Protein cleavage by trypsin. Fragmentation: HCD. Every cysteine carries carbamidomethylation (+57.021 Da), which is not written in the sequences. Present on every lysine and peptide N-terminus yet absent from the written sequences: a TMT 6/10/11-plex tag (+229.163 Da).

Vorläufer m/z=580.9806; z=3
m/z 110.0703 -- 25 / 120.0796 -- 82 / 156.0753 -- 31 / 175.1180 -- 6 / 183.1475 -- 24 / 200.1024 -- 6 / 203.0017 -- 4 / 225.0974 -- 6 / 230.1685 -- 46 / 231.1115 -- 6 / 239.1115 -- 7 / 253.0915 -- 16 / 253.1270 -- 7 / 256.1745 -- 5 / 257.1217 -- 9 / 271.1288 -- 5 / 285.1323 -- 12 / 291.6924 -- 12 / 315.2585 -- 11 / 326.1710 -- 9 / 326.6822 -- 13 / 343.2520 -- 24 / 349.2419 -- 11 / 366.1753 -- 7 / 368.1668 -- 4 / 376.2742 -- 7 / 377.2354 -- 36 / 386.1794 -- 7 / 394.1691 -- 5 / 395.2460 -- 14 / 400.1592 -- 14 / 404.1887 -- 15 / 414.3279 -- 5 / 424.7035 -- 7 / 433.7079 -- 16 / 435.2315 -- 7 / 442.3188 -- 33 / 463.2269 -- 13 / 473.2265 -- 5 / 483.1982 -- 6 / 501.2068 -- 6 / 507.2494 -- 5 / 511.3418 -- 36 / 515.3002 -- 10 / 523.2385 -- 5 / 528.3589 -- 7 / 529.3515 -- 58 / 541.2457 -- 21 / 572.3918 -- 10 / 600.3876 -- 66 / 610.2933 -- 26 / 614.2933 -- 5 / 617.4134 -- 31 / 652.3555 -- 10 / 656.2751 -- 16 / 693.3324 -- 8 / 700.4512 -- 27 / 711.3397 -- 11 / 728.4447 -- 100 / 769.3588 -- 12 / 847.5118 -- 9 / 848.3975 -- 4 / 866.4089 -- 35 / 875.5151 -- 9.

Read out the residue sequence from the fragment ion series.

The precursor has m/z 580.9806 and charge 3+, which gives a neutral mass of 1739.920 Da.

y series, read from the C-terminus, beginning at water plus a proton (19.018):
y1 156.0753: +137.0575 = H
y2 257.1217: +101.0464 = T
y3 404.1887: +147.0670 = F
y4 541.2457: +137.0570 = H
y5 656.2751: +115.0294 = D
y6 769.3588: +113.0837 = L/I
y7 866.4089: +97.0501 = P
From the end of the y ladder to the whole peptide (MH+): 874.52 = a gap, not read here

Beginning at a proton (1.007), read the b ions from the N-terminus:
b1 343.2520: +342.2447 = L/I with the terminal +229.16
b2 442.3188: +99.0668 = V
b3 529.3515: +87.0327 = S
b4 600.3876: +71.0361 = A
b5 728.4447: +128.0571 = Q
b6 875.5151: +147.0704 = F

LVSAQFPIDHFTH is the matched peptide, and its calculated mass is 1739.920 Da. Note that the steps do not separate L from I.

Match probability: 99%
Annotated peaks:
* 156.0753 = y1
* 257.1217 = y2
* 404.1887 = y3
* 541.2457 = y4
* 271.1288 = y4++
* 656.2751 = y5
* 769.3588 = y6
* 866.4089 = y7
* 433.7079 = y7++
* 343.2520 = b1
* 442.3188 = b2
* 529.3515 = b3
* 600.3876 = b4
* 728.4447 = b5
* 875.5151 = b6
* 239.1115 = y2-H2O
* 386.1794 = y3-H2O
* 523.2385 = y4-H2O
* 848.3975 = y7-H2O
* 424.7035 = y7-H2O++
* 511.3418 = b3-H2O
* 315.2585 = a1
* 414.3279 = a2
* 572.3918 = a4
* 700.4512 = a5
* 847.5118 = a6
* 200.1024 = internal-AQ
* 225.0974 = internal-DH-CO
* 253.0915 = internal-DH
* 285.1323 = internal-HF
* 326.1710 = internal-PID
* 366.1753 = internal-IDH
* 400.1592 = internal-DHF
* 463.2269 = internal-PIDH
* 501.2068 = internal-DHFT
* 610.2933 = internal-PIDHF
* 711.3397 = internal-PIDHFT
* 110.0703 = immonium H
* 120.0796 = immonium F
* 230.1685 = whole tag